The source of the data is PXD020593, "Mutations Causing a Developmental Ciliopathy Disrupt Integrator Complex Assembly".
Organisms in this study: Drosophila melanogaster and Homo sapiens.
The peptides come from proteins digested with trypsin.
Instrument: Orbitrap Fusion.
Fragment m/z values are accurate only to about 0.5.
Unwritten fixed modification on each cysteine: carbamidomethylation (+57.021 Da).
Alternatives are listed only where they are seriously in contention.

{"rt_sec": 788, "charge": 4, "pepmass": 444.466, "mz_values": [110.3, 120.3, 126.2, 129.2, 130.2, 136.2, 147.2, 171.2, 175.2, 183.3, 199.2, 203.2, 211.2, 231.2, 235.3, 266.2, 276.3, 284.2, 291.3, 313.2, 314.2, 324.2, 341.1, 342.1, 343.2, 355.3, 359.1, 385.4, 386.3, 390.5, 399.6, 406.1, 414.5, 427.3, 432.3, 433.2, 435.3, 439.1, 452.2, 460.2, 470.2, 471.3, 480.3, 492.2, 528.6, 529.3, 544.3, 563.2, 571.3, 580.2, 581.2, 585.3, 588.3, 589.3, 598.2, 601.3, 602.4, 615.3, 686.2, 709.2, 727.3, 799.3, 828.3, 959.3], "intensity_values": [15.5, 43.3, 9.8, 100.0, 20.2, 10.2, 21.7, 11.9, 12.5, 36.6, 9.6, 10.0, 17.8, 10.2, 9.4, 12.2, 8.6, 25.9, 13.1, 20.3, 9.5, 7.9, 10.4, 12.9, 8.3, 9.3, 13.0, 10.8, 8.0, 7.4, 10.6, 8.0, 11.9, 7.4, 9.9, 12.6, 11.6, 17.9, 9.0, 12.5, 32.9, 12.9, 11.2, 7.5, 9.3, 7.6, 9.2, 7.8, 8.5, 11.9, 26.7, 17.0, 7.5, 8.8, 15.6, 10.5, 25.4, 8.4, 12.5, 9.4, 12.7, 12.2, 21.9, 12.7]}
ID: QSDFKPIMTEQGEHK
Confidence: 99%
Also possible: none
Calculated monoisotopic mass: 1773.8356 Da; Precursor neutral mass: 1773.835 Da; Residues whose order the peaks leave open: Q1-K5, P6-I7, G12-E13
Explained peaks:
120.3: imm. F
147.2: y1
284.2: y2
390.5: y10^3
414.5: y7^2
452.2: y4-18
470.2: y4
471.3: y4 13C
480.3: y8^2
580.2: y5-18 or b10-18^2
581.2: y5-17
585.3: y10^2
588.3: b5-18
589.3: b10^2 or b5-17
598.2: y5
686.2: b6-17
709.2: y6-18
727.3: y6
828.3: y7
959.3: y8